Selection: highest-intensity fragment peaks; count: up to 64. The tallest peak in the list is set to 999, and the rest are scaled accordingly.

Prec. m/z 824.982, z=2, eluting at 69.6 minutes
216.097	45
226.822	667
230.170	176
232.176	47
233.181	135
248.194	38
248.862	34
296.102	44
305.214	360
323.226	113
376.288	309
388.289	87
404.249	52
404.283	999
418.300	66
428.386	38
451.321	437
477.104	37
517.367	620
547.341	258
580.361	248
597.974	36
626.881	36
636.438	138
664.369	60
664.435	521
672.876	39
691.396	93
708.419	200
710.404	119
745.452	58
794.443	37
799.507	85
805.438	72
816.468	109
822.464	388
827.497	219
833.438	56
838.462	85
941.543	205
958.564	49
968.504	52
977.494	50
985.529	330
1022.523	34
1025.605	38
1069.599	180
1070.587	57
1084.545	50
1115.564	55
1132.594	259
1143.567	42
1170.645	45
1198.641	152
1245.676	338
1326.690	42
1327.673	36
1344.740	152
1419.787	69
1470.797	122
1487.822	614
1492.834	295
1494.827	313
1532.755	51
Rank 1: (+304.21)-VLFYNQEK(+304.21) - 0.99
Modified residues: a TMTpro tag on the N-terminus and a TMTpro tag on K8 | Formula: C65[13C]14H123N13[15N]4O20 | Bond coverage: 7 of 7 | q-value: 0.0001 | Protein: Organic solvent tolerance-like N-terminal domain-containing protein (Bd0840, Q6MPL1) | Species: Bdellovibrio bacteriovorus | Observed mass: 1647.949 Da | Order taken from the database: none
Peak labels: y(1)+ at 451.321; y(2)+ at 580.361; y(3)+ at 708.419; y(4)+ at 822.464; y(5)+ at 985.529; y(6)+ at 1132.594; y(7)+ at 1245.676; b(1)+ at 404.283; b(2)+ at 517.367; b(3)+ at 664.435; b(4)+ at 827.497; b(5)+ at 941.543; b(6)+ at 1069.599; b(7)+ at 1198.641; y(3)-NH3+ at 691.396; y(4)-NH3+ at 805.438; y(5)-NH3+ at 968.504; y(6)-NH3+ at 1115.564; a(1)+ at 376.288; a(3)+ at 636.438; a(4)+ at 799.507; a(7)+ at 1170.645; precursor-NH3++ at 816.468; tag ion at 305.214

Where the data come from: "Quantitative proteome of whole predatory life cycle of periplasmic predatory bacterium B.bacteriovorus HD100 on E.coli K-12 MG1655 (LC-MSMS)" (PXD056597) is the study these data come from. Species of origin: Bdellovibrio bacteriovorus HD100. Experimental condition: strain: HD100 and K-12 MG1655; material: cell pellet; genotype: wild type; medium: Ca/HEPES buffer. Cleaved with trypsin. The mass spectrometer used for acquisition was Orbitrap Fusion Lumos.